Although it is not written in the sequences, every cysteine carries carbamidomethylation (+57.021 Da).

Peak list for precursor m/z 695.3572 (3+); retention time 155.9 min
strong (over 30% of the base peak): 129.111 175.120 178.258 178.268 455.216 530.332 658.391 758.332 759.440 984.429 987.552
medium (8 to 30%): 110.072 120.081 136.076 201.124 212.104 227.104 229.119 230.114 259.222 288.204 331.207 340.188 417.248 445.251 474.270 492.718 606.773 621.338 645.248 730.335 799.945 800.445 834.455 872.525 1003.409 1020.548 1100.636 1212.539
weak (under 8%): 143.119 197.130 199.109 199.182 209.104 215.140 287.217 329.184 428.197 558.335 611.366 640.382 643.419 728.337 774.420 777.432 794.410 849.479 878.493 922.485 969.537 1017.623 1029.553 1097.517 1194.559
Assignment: FEHCALPELDLTQIELR
Conf.: 99%
Modifications: only the fixed ones; Chemical formula: C92H146N24O29S; Matched intensity: 64%; From protein: Isopentenyl-diphosphate delta-isomerase (fni, Q8KLD3); Protein positions: 58-74; Observed mass: 2083.050 Da; Residues the ladder does not order: F1-A5
Peak annotations:
mz,ion
175.120,y1
288.204,y2
417.248,y3
530.332,y4
658.391,y5
759.440,y6
872.525,y7
987.552,y8
1100.636,y9
645.248,b5
758.332,b6
428.197,b7^2+
984.429,b8
492.718,b8^2+
1097.517,b9
1212.539,b10
606.773,b10^2+
640.382,y5-18
969.537,y8-18
730.335,a6
197.130,int. LT-18
199.109,int. PE-28
201.124,int. LD-28
212.104,int. TQ-18
215.140,int. LT
227.104,int. PE
229.119,int. LD
230.114,int. TQ
340.188,int. LPE
455.216,int. PELD
110.072,H immonium
120.081,F immonium

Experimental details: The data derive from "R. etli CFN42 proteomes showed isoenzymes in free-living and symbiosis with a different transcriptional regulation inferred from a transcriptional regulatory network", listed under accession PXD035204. The biological source of the sample is Rhizobium etli CFN 42. The sample: strain: CFN42; material: bacteroids from root nodules; setting: symbiosis with Phaseolus vulgaris; time: 18 days post-inoculation. Peptides were produced with trypsin as the protease. Note that the data were acquired on LTQ with HCD fragmentation.